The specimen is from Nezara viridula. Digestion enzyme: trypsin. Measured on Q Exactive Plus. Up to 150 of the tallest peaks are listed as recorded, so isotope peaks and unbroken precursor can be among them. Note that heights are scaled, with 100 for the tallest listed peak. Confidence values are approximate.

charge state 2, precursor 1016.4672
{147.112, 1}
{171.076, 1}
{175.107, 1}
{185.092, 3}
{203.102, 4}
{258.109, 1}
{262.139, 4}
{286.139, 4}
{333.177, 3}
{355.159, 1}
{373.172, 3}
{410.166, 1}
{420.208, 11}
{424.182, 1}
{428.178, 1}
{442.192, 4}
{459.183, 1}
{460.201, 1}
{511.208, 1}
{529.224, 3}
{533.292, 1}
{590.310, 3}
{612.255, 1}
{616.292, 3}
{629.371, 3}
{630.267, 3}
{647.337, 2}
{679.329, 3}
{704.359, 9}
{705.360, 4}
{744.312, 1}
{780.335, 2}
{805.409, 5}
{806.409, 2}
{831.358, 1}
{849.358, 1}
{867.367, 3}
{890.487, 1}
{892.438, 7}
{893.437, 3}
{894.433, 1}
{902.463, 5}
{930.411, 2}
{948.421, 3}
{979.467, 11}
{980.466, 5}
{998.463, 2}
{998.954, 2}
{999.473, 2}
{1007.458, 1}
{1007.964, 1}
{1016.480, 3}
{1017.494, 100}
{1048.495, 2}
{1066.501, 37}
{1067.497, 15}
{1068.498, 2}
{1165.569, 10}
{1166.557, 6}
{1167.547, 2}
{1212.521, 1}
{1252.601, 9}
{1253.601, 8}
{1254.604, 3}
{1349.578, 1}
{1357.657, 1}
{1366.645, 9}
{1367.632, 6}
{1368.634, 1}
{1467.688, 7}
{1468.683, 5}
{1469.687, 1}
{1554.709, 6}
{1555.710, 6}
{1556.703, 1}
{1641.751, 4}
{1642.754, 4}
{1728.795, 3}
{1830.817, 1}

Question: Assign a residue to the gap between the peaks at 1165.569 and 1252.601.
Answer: The difference is 87.032, which corresponds to serine (S), residue mass 87.032.

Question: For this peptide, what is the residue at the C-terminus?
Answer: K, lysine.

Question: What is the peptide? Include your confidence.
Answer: TTTSSSTNSVSSSTGGGLSADK
Probability correct: 99%
Alternative assignments: none

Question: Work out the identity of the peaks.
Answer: y12 at 1066.501 | y12 13C at 1067.497 | y11 at 979.467 | y4 at 420.208 | y13 at 1165.569 | y15 at 1366.645 | y8 at 704.359 | y14 at 1252.601 | y14 13C at 1253.601 | y10 at 892.438 | y16 at 1467.688 | y17 13C at 1555.710 | y17 at 1554.709 | y16 13C at 1468.683 | y9 at 805.409 | y11 13C at 980.466 | b2 at 203.102 | y18 13C at 1642.754 | y18 at 1641.751 | b3-H2O at 286.139 | y8 13C at 705.360 | y2 at 262.139 | y10 13C at 893.437 | b4-H2O at 373.172 | b10-H2O at 948.421 | y6 at 590.310 | y19 at 1728.795 | y3 at 333.177 | b9 at 867.367 | y14 13C2 at 1254.604 | b2-H2O at 185.092 | y12 13C2 at 1068.498 | y9 13C at 806.409 | y12-H2O at 1048.495 | y7 at 647.337 | b8 at 780.335 | y5 at 533.292 | y16 13C2 at 1469.687 | y10 13C2 at 894.433 | precursor-H2O^2 at 1007.458 | a2 at 175.107 | b5-H2O at 460.201 | y17 13C2 at 1556.703 | precursor-H2O^2 13C at 1007.964 | y1 at 147.112 | b9-H2O at 849.358

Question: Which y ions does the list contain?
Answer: y1, y2, y3, y4, y5, y6, y7, y8, y9, y10, y11, y12, y13, y14, y15, y16, y17, y18 and y19.

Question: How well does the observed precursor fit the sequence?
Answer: Compared with the calculated m/z (1016.4693), the error amounts to -2.0 ppm.

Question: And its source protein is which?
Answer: SHSP domain-containing protein (NEZAVI_LOCUS4664, A0A9P0EHG6), residues 59 to 80.